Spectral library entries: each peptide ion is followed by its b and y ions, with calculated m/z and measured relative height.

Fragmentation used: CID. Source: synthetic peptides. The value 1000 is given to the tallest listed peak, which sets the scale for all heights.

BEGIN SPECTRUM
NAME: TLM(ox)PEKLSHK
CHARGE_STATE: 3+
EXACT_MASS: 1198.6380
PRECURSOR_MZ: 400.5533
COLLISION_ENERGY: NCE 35
142.589[20] "y2^2"
147.113[20] "y1"
215.139[180] "b2"
242.648[20] "y4^2"
306.695[20] "y5^2"
362.174[20] "b3"
371.204[40] "y3"
419.743[260] "y7^2"
484.288[580] "y4"
493.260[1000] "y8^2"
527.273[60] "b9^2"
549.802[110] "y9^2"
588.270[10] "b5"
END SPECTRUM

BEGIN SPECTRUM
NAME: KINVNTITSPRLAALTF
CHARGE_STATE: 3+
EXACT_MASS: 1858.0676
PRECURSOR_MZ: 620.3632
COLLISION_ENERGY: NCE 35
267.134[157] "y2"
380.218[14] "y3"
392.240[14] "b7^2"
442.764[29] "b8^2"
451.255[14] "y4"
538.809[14] "y10^2"
670.388[43] "b6"
704.917[214] "b13^2"
740.436[329] "b14^2"
783.472[29] "b7"
796.978[886] "b15^2"
847.502[1000] "b16^2"
1076.610[14] "y10"
END SPECTRUM

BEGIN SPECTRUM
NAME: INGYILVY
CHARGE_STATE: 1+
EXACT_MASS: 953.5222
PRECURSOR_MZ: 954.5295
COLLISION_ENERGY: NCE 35
394.234[20] "y3"
448.219[80] "b4"
507.318[50] "y4"
561.303[220] "b5"
674.387[200] "b6"
773.456[1000] "b7"
841.445[130] "y7"
END SPECTRUM

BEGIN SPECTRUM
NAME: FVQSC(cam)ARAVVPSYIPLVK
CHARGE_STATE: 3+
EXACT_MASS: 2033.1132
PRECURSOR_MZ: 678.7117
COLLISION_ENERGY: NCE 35
247.144[20] "b2"
375.203[10] "b3"
425.205[10] "b7^2"
456.318[40] "y4"
458.779[680] "y8^2"
460.724[70] "b8^2"
508.313[160] "y9^2"
510.258[310] "b9^2"
559.792[1000] "b10^2"
569.402[40] "y5"
608.319[30] "b11^2"
622.265[10] "b5"
651.835[60] "b12^2"
706.935[30] "y13^2"
732.465[50] "y6"
733.366[50] "b13^2"
786.950[20] "y14^2"
789.909[40] "b14^2"
819.497[50] "y7"
830.466[80] "y15^2"
849.404[20] "b7"
894.495[180] "y16^2"
916.550[980] "y8"
920.441[160] "b8"
944.511[40] "b17^2"
1015.619[90] "y9"
1019.509[140] "b9"
1118.578[310] "b10"
END SPECTRUM

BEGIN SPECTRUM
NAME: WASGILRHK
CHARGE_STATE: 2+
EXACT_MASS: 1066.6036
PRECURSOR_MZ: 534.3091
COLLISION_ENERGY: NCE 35
258.124[300] "b2"
284.172[100] "y2"
345.156[180] "b3"
362.235[30] "y6^2"
402.177[50] "b4"
405.751[700] "y7^2"
440.273[210] "y3"
441.269[310] "y8^2"
461.256[370] "b8^2"
515.261[220] "b5"
553.357[490] "y4"
628.345[70] "b6"
666.441[110] "y5"
723.462[380] "y6"
784.446[300] "b7"
810.494[1000] "y7"
881.532[140] "y8"
921.505[570] "b8"
END SPECTRUM

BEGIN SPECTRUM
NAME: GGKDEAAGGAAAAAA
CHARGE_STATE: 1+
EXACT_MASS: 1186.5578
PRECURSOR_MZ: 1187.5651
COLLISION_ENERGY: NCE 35
358.172[10] "b4"
487.215[20] "b5"
558.252[50] "b6"
629.289[130] "b7"
630.321[50] "y9"
686.310[40] "b8"
701.358[10] "y10"
743.332[40] "b9"
814.369[200] "b10"
830.400[20] "y11"
885.406[320] "b11"
956.443[590] "b12"
1027.480[880] "b13"
1073.522[40] "y13"
1098.517[1000] "b14"
1130.544[30] "y14"
END SPECTRUM

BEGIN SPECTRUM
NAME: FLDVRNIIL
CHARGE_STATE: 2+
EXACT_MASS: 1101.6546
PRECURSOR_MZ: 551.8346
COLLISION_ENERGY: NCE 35
245.186[130] "y2"
261.160[40] "b2"
316.182[10] "b5^2"
358.270[10] "y3"
373.203[20] "b6^2"
376.187[40] "b3"
421.758[110] "y7^2"
429.745[270] "b7^2"
472.313[530] "y4"
475.255[30] "b4"
478.300[60] "y8^2"
486.287[1000] "b8^2"
628.414[40] "y5"
631.356[50] "b5"
727.482[30] "y6"
745.399[40] "b6"
842.509[170] "y7"
858.483[390] "b7"
971.567[150] "b8"
END SPECTRUM

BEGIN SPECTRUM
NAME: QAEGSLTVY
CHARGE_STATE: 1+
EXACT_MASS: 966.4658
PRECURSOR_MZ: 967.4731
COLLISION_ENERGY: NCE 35
329.146[20] "b3"
382.197[20] "y3"
386.167[40] "b4"
473.199[10] "b5"
495.281[10] "y4"
582.313[30] "y5"
586.283[110] "b6"
639.335[30] "y6"
687.331[130] "b7"
768.377[1000] "y7"
786.399[560] "b8"
END SPECTRUM